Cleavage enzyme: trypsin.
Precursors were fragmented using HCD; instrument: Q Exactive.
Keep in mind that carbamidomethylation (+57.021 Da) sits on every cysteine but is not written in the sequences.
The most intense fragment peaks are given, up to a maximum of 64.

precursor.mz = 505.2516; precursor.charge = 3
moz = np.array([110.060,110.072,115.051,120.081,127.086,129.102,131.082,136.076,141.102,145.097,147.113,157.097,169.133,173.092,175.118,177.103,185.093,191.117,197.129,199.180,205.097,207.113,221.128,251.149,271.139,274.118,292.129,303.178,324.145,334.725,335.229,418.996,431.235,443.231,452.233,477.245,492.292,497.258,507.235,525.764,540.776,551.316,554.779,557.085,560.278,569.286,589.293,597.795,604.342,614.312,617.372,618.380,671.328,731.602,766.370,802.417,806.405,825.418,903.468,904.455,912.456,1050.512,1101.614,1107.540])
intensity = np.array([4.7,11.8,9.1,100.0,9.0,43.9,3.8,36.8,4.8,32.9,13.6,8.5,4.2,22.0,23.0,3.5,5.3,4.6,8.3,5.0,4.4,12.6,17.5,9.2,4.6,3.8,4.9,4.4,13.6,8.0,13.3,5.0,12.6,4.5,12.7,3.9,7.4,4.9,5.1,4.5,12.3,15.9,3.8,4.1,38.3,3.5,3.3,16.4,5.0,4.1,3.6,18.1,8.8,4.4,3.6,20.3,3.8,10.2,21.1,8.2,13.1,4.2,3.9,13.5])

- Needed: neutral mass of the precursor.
  1512.733 Da; that is (m/z − 1.00728) times 3.

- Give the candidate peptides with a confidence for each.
  ATFSGFTK(+114.04)EQQR, confident, 99%

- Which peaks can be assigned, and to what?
  imm F: 120.081
a2: 145.097
b2: 173.092
y1: 175.118
internal GF-CO: 177.103
internal GF: 205.097
internal FSG-H2O: 274.118
internal FSG: 292.129
y2: 303.178
y3: 431.235
y6-H2O²⁺: 443.231
y6²⁺: 452.233
y7²⁺: 525.764
y4: 560.278
y9²⁺: 597.795
y10²⁺: 671.328
y5: 802.417
y6: 903.468
y7: 1050.512
y8: 1107.540

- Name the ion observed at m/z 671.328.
  The peak at m/z 671.328 is y10²⁺: the last 10 residues (FSGFTKEQQR), charge 2+.

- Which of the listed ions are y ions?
  y1, y2, y3, y4, y5, y6, y7, y8, y9 and y10.

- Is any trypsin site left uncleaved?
  No site was missed.

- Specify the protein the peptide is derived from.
  Protein C-ets-1 (Ets1, P27577), residues 51 to 62.